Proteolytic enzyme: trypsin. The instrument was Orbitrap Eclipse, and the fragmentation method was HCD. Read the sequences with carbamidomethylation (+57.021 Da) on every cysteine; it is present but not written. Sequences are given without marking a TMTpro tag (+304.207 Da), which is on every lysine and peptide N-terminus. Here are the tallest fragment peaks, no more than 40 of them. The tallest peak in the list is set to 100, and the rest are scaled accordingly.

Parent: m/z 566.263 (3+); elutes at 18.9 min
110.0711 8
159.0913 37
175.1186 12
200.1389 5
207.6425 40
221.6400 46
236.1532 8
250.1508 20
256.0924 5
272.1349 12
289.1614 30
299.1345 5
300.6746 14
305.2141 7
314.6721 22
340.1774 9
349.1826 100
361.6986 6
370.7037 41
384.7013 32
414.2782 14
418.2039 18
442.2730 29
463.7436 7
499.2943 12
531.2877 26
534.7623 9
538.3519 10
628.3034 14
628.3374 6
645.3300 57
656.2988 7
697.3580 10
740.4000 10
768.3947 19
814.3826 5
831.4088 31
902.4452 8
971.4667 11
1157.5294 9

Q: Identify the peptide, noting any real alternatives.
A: HGES[Phospho]AWNLENR - 0.99

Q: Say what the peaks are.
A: 349.1826 is b4-H3PO4²⁺ | 645.3300 is y5 | 221.6400 is b1²⁺ | 159.0913 is immonium W | 384.7013 is b5-H3PO4²⁺ | 831.4088 is y6 | 289.1614 is y2 | 442.2730 is b1 | 531.2877 is y4 | 314.6721 is b3²⁺ | 250.1508 is b2²⁺ | 768.3947 is b5-H3PO4 | 418.2039 is y3 | 628.3034 is y5-NH3 | 414.2782 is a1 | 175.1186 is y1 | 272.1349 is y2-NH3 | 499.2943 is b2 | 971.4667 is y8-H3PO4 | 697.3580 is b4-H3PO4 | 1157.5294 is y10-H3PO4 | 534.7623 is b7-H3PO4²⁺ | 902.4452 is y7 | 110.0711 is immonium H | 305.2141 is whole tag | 628.3374 is b3 | 814.3826 is y6-NH3